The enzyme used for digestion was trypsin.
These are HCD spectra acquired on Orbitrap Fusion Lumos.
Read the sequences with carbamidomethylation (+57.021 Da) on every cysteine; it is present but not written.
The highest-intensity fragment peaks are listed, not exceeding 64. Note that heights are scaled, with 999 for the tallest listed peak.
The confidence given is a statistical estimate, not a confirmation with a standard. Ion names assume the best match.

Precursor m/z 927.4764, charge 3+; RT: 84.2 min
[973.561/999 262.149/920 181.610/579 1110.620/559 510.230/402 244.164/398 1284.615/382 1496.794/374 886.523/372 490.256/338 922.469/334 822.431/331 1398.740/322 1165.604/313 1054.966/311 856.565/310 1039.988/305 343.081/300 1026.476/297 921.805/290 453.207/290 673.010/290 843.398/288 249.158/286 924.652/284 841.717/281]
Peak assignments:
  262.15 y2
  453.21 b4
  490.26 y4
  510.23 b5
  822.43 y23+++
  886.52 y8
  921.81 parent-NH3+++
  973.56 y9
  1110.62 y10
  1284.62 b12
  1496.79 y14
Candidate sequences:
1) DLSHGLSFAEQVVSEAHSAIVILDSR | 90%
Modified residues: none
Chemical formula: C121H194N34O41
Bond coverage: 9 of 25
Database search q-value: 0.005
Residues the ladder does not order: D1-S3, L6-V12, V13-A16, A19-I22, L23-D24, S25-R26